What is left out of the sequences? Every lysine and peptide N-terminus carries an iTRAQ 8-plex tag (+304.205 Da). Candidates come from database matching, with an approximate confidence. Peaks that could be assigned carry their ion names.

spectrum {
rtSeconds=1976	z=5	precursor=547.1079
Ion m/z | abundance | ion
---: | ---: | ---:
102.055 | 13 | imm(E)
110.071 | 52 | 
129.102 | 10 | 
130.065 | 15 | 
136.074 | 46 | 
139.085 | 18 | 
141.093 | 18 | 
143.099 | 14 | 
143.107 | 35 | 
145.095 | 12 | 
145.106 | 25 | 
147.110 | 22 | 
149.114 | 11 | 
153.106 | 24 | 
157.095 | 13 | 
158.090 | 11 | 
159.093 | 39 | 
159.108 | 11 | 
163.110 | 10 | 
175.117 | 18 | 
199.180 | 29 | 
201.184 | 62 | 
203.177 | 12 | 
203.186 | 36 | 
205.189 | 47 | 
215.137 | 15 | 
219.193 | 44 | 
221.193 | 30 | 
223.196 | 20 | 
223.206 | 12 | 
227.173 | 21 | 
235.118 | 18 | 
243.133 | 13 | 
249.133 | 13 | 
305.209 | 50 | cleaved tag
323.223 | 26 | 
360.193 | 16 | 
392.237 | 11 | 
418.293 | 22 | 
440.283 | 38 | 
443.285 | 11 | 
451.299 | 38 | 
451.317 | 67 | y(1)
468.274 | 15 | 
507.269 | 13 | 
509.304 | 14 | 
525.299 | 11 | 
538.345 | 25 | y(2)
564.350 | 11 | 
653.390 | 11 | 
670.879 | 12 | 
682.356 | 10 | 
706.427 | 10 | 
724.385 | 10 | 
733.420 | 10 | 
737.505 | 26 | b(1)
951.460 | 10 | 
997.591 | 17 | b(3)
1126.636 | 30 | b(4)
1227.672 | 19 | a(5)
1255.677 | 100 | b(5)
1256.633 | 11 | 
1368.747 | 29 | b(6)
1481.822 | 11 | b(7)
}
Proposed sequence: KMEEEILLLEDQNSK
Chance of being right: 99%
Modified residues: only the fixed ones
Formula: C98[13C]21H203N28[15N]3O38S
Calculated mass: 2730.5242 Da
Error: -7.7 ppm
Explained intensity: 26%
Cleavages seen: 8 of 14
Observed mass: 2730.503 Da
Residues whose order the peaks leave open: M2-E3, L8-N13

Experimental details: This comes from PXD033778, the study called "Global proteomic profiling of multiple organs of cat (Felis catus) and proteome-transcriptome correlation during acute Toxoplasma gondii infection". Sample organism: Felis catus. Sample details: time: 7 days post-infection. Peptides were produced with trypsin as the protease. Recorded on TripleTOF 5600.